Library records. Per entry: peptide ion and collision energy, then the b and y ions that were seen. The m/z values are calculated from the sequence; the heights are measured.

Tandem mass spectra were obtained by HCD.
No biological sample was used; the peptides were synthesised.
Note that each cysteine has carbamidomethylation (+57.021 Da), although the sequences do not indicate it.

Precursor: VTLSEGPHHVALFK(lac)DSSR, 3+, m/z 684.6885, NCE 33
- peak 175.119 / 0.173 y1
- peak 201.123 / 0.336 b2
- peak 262.151 / 0.021 y2
- peak 314.207 / 0.131 b3
- peak 332.667 / 0.015 y5++
- peak 349.183 / 0.281 y3
- peak 401.239 / 0.031 b4
- peak 406.201 / 0.054 y6++
- peak 464.210 / 0.126 y4
- peak 529.275 / 0.019 b10++
- peak 564.793 / 0.037 b11++
- peak 616.325 / 0.107 y10++
- peak 664.326 / 0.181 y5
- peak 684.855 / 0.159 y11++
- peak 733.381 / 0.113 y12++
- peak 761.892 / 0.408 y13++
- peak 811.394 / 0.318 y6
- peak 821.415 / 0.022 b8
- peak 826.413 / 0.141 y14++
- peak 869.929 / 1.000 y15++
- peak 924.479 / 0.257 y7
- peak 926.471 / 0.981 y16++
- peak 958.474 / 0.046 b9
- peak 976.995 / 0.497 y17++
- peak 995.516 / 0.627 y8
- peak 1094.584 / 0.430 y9
- peak 1128.580 / 0.027 b11
- peak 1231.643 / 0.400 y10
- peak 1368.702 / 0.044 y11
- peak 1522.776 / 0.022 y13

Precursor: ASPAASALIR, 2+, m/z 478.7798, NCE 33
- peak 159.076 / 0.182 b2
- peak 175.119 / 1.000 y1
- peak 256.129 / 0.025 b3
- peak 288.203 / 0.494 y2
- peak 327.166 / 0.042 b4
- peak 398.203 / 0.032 b5
- peak 399.745 / 0.421 y8++
- peak 401.287 / 0.036 y3
- peak 443.261 / 0.024 y9++
- peak 472.324 / 0.095 y4
- peak 630.393 / 0.696 y6
- peak 701.430 / 0.625 y7
- peak 782.441 / 0.156 b9
- peak 798.483 / 0.228 y8

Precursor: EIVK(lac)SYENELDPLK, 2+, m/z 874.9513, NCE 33
- peak 147.113 / 0.191 y1
- peak 243.134 / 0.409 b2
- peak 357.250 / 0.600 y3
- peak 472.277 / 0.191 y4
- peak 585.361 / 0.092 y5
- peak 828.446 / 0.180 y7
- peak 957.489 / 0.146 y8
- peak 1120.552 / 0.357 y9
- peak 1207.584 / 1.000 y10
- peak 1407.700 / 0.295 y11
- peak 1506.769 / 0.070 y12

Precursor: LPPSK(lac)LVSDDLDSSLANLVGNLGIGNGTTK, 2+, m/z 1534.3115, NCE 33
- peak 147.113 / 0.109 y1
- peak 211.144 / 0.329 b2
- peak 520.273 / 0.193 y5
- peak 577.294 / 0.893 y6
- peak 595.345 / 0.814 b5
- peak 708.429 / 0.398 b6
- peak 747.400 / 0.904 y8
- peak 807.497 / 0.389 b7
- peak 860.484 / 0.451 y9
- peak 1031.548 / 1.000 y11
- peak 1130.616 / 0.360 y12
- peak 1428.781 / 0.209 y15

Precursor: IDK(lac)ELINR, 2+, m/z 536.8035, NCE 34
- peak 175.119 / 0.152 y1
- peak 229.118 / 0.131 b2
- peak 289.162 / 0.189 y2
- peak 402.246 / 0.299 y3
- peak 422.748 / 0.095 y6++
- peak 429.234 / 0.147 b3
- peak 480.261 / 0.016 y7++
- peak 515.330 / 0.537 y4
- peak 558.277 / 0.090 b4
- peak 644.373 / 0.719 y5
- peak 671.361 / 0.028 b5
- peak 844.489 / 0.590 y6
- peak 959.516 / 1.000 y7

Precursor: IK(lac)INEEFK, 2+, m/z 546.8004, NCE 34
- peak 147.113 / 0.514 y1
- peak 294.181 / 0.409 y2
- peak 314.207 / 0.542 b2
- peak 423.224 / 0.122 y3
- peak 427.292 / 0.044 b3
- peak 490.258 / 0.031 y7++
- peak 552.266 / 0.133 y4
- peak 666.309 / 0.487 y5
- peak 670.377 / 0.025 b5
- peak 779.393 / 1.000 y6
- peak 946.488 / 0.038 b7
- peak 979.509 / 0.644 y7

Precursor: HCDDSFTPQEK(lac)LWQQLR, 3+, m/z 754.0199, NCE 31
- peak 175.119 / 0.603 y1
- peak 288.203 / 0.193 y2
- peak 365.703 / 0.036 y5++
- peak 416.262 / 0.391 y3
- peak 422.245 / 0.027 y6++
- peak 544.320 / 0.492 y4
- peak 544.709 / 0.007 b9++
- peak 586.825 / 0.311 y8++
- peak 699.380 / 0.275 y10++
- peak 730.399 / 1.000 y5
- peak 843.484 / 0.647 y6
- peak 924.468 / 0.034 y14++
- peak 1043.600 / 0.422 y7
- peak 1172.642 / 0.323 y8
- peak 1300.701 / 0.082 y9
- peak 1397.754 / 0.146 y10
- peak 1530.653 / 0.010 b12

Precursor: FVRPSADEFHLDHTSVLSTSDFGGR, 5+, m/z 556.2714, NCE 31
- peak 145.085 / 0.060 y3++
- peak 175.119 / 0.289 y1
- peak 202.126 / 0.053 b3++
- peak 218.619 / 0.186 y4++
- peak 232.140 / 0.139 y2
- peak 247.144 / 0.054 b2
- peak 276.132 / 0.029 y5++
- peak 289.162 / 1.000 y3
- peak 319.648 / 0.013 y6++
- peak 370.172 / 0.013 y7++
- peak 403.245 / 0.025 b3
- peak 436.230 / 0.413 y4
- peak 451.722 / 0.084 b8++
- peak 455.225 / 0.039 y13+++
- peak 500.298 / 0.118 b4
- peak 517.916 / 0.024 b13+++
- peak 531.262 / 0.016 y15+++
- peak 551.257 / 0.445 y5
- peak 551.599 / 0.107 b14+++
- peak 580.609 / 0.165 b15+++
- peak 593.786 / 0.112 b10++
- peak 613.632 / 0.143 b16+++
- peak 638.289 / 0.238 y6
- peak 651.327 / 0.024 b17+++
- peak 668.985 / 0.023 y18+++
- peak 680.338 / 0.043 b18+++
- peak 731.007 / 0.020 y20+++
- peak 739.847 / 0.029 y14++
- peak 773.394 / 0.055 b7
- peak 776.371 / 0.029 b13++
- peak 781.373 / 0.024 b21+++
- peak 796.389 / 0.006 y15++
- peak 826.369 / 0.023 y8
- peak 826.894 / 0.045 b14++
- peak 849.403 / 0.012 b23+++
- peak 870.410 / 0.067 b15++
- peak 902.437 / 0.095 b8
- peak 919.945 / 0.114 b16++
- peak 976.487 / 0.074 b17++
- peak 1049.505 / 0.010 b9
- peak 1186.564 / 0.009 b10
- peak 1414.675 / 0.007 b12

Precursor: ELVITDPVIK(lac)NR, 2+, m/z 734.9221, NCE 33
- peak 175.119 / 0.097 y1
- peak 243.134 / 0.469 b2
- peak 289.162 / 0.028 y2
- peak 342.202 / 0.220 b3
- peak 399.745 / 0.049 y6++
- peak 455.286 / 0.013 b4
- peak 489.278 / 0.077 y3
- peak 602.362 / 0.063 y4
- peak 670.401 / 0.007 y11++
- peak 701.430 / 0.032 y5
- peak 798.483 / 1.000 y6
- peak 913.510 / 0.225 y7
- peak 1014.558 / 0.469 y8
- peak 1127.642 / 0.318 y9
- peak 1226.710 / 0.083 y10